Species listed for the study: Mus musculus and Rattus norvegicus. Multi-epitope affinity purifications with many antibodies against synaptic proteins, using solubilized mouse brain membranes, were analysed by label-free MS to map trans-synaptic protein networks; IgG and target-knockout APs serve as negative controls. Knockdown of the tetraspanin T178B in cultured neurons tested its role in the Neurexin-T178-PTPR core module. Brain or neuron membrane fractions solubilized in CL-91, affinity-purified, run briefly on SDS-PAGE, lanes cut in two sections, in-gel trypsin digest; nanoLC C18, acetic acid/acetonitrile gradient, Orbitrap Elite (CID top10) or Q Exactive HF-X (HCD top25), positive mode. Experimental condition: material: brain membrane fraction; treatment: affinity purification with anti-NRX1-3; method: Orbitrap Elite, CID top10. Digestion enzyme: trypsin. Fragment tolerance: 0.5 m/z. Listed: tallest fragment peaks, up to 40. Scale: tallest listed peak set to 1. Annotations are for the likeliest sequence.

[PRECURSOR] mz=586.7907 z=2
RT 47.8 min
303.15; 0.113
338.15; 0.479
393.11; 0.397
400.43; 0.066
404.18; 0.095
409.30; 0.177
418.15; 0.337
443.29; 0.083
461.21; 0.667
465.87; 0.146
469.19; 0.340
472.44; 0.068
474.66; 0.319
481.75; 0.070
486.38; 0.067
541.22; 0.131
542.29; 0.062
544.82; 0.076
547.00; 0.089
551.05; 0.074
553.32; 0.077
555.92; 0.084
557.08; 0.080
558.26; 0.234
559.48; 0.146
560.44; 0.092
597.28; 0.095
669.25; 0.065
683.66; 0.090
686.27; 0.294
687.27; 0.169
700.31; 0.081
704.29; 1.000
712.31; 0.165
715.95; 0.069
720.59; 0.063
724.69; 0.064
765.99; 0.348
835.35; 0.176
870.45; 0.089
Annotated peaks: 303.15 (y2) | 404.18 (y3) | 461.21 (y4) | 704.29 (y6) | 835.35 (y7) | 418.15 (y7^2) | 474.66 (y8^2) | 338.15 (b3) | 469.19 (b4) | 597.28 (b5) | 712.31 (b6) | 870.45 (b8) | 443.29 (y4-H2O) | 558.26 (y5-H2O) | 686.27 (y6-H2O) | 409.30 (y7-H2O^2) | 465.87 (y8-H2O^2)
Peptide matches:
1. [Gln->pyro-Glu]-QLLMQDGTQR - 99%
Monoisotopic mass: 1171.5656 Da; Precursor mass error: +1.1 ppm; Cleavages seen: 7 of 9; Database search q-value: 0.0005; Observed mass: 1171.567 Da; Residues the ladder does not order: Q1-L2, Q9-R10